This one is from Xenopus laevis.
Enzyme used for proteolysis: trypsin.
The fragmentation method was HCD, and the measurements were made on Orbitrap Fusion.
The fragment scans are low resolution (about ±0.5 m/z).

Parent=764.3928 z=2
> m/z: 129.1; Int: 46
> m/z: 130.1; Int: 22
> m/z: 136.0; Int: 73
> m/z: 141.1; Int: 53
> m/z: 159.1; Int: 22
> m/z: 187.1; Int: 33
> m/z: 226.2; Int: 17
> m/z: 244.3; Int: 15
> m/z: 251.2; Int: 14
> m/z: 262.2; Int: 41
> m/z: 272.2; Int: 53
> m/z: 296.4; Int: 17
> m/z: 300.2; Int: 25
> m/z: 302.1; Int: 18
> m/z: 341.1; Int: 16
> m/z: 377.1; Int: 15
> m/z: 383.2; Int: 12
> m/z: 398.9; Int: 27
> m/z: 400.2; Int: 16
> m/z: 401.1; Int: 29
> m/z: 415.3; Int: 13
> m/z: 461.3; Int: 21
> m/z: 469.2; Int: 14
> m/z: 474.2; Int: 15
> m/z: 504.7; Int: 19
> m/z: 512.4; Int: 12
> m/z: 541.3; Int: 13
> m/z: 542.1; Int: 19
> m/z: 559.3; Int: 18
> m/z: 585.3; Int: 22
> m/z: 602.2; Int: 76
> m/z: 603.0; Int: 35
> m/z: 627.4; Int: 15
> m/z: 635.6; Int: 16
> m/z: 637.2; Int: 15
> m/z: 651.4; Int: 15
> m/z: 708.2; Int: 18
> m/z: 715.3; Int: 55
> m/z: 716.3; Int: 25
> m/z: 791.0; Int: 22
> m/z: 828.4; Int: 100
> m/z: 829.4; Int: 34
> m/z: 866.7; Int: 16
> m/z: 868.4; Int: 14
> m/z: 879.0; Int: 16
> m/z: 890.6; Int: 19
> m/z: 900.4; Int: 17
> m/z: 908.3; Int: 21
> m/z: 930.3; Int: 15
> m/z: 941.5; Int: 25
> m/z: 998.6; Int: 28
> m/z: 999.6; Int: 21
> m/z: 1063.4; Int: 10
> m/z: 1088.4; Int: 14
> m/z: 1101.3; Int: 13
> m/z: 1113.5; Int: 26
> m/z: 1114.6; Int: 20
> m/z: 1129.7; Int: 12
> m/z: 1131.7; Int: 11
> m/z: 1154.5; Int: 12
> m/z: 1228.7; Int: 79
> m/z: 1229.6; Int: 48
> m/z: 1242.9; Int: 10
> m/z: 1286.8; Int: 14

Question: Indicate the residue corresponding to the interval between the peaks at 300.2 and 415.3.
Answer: The difference is 115.1, which corresponds to aspartate (D), residue mass 115.0.

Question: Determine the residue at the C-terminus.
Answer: The residue is arginine (R).

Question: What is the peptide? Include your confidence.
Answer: LWDDGIILPQDSR - high, 99%

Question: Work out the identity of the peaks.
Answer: 262.2 -> y2, 377.1 -> y3, 602.2 -> y5, 715.3 -> y6, 828.4 -> y7, 941.5 -> y8, 998.6 -> y9, 1113.5 -> y10, 1228.7 -> y11, 300.2 -> b2, 415.3 -> b3, 585.3 -> y5-17, 908.3 -> b8-18, 272.2 -> a2, 559.3 -> a5, 159.1 -> imm W, 603.0 -> y5 isotope, 716.3 -> y6 isotope, 829.4 -> y7 isotope, 999.6 -> y9 isotope, 1114.6 -> y10 isotope, 1229.6 -> y11 isotope

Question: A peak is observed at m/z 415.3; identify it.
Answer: The ion b3 gives the peak at m/z 415.3; it corresponds to the first 3 residues (LWD), charge 1+.

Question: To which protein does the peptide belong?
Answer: methylcrotonoyl-CoA carboxylase (LOC108714206, A0A8J1MYD4), residues 532 to 544; number of other genes with the same peptide: 1.

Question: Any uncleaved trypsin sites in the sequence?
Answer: It has none.